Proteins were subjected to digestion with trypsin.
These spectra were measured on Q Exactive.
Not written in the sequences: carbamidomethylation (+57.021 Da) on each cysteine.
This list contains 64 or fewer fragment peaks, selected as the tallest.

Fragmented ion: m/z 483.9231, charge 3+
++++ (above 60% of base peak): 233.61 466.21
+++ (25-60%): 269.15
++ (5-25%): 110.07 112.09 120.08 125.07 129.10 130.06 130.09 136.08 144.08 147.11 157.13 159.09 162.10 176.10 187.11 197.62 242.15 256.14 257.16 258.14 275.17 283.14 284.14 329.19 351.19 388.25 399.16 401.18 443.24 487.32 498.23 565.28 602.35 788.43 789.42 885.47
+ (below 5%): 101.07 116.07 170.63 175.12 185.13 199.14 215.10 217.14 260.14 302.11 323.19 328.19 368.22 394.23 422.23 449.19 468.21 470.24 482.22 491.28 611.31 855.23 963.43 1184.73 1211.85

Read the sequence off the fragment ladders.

Precursor at m/z 483.9231 and 3+, hence neutral mass 1448.747 Da.

The y ladder begins at 19.018 (water plus a proton) and is read from the C-terminus:
y1 147.11: +128.09 = K
y2 275.17: +128.06 = Q
y3 388.25: +113.08 = L/I
y4 487.32: +99.07 = V
y5 602.35: +115.03 = D
y6 788.43: +186.08 = W
y7 885.47: +97.04 = P
Subtract the last y ion from the whole peptide (MH+): 564.28 = a gap of unknown composition

b series (read from the N-terminus; start 1.007, a proton):
b(n) 351.19: +350.18 = a gap of unknown composition
b(n) 466.21: +115.02 = D
b(n) 565.28: +99.07 = V
b(n) 963.43: +398.15 = a gap of unknown composition

These steps get as far as [350.18]DVPWDVLQK, leaving the gaps open. L is written for L/I.

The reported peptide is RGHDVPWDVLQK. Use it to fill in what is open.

Gap 350.18 -> RGH (350.181)
The peptide's calculated mass is 1448.752 Da.

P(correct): 99%
Assigned peaks: y1 147.11, y2 275.17, y3 388.25, y4 487.32, y5 602.35, y6 788.43, y7 885.47, y7++ 443.24, b3 351.19, b3++ 176.10, b4 466.21, b4++ 233.61, b5 565.28, b5++ 283.14, b8 963.43, b8++ 482.22, y1-H2O 129.10, y1-NH3 130.09, y2-H2O 257.16, y2-NH3 258.14, b4-NH3 449.19, a3 323.19, internal-DV-CO 187.11, internal-DV 215.10, internal-LQ 242.15, internal-PW-CO 256.14, internal-PW 284.14, internal-WD 302.11, internal-DVL 328.19, internal-PWD 399.16, internal-DVPW 498.23, internal-PWDVL 611.31, imm Q 101.07, imm H 110.07, imm R-NH3 112.09, imm W 159.09